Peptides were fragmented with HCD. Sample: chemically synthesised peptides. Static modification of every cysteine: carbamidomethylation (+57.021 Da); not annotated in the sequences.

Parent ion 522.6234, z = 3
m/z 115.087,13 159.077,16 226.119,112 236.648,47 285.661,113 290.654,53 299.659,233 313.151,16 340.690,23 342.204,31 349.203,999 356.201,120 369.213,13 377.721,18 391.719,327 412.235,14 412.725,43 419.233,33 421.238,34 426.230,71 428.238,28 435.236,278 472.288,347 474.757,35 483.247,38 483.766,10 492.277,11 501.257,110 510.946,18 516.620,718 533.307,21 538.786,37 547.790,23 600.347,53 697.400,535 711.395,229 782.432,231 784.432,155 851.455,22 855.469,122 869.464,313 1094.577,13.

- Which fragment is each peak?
  - 472.288: y4
- 236.648: y4^2
- 600.347: y5 +Q
- 697.400: y6 +P
- 349.203: y6^2
- 784.432: y7 +S
- 855.469: y8 +A
- 428.238: y8^2
- 533.307: y10^2 +PL
- 501.257: b4
- 299.659: b5^2 +P
- 711.395: b6 +L
- 356.201: b6^2
- 782.432: b7 +A
- 391.719: b7^2
- 869.464: b8 +S
- 435.236: b8^2
- 483.766: b9^2 +P
- 1094.577: b10 +Q
- 547.790: b10^2
- 340.690: y6-17^2
- 419.233: y8-18^2
- 483.247: b4-18
- 290.654: b5-18^2
- 851.455: b8-18
- 426.230: b8-18^2
- 474.757: b9-18^2
- 538.786: b10-18^2
- 516.620: precursor-18^3
- 159.077: internal AS
- 226.119: internal PQ
- 313.151: internal SPQ
- 369.213: internal SPLA

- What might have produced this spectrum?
  RAWSPLASPQPSLR, probability 99%

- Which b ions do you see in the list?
  b4, b5, b6, b7, b8, b9 and b10.

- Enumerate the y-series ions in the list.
  y4, y5, y6, y7, y8 and y10.

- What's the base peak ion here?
  m/z 349.203 = y6^2; the last 6 residues (PQPSLR), charge 2+.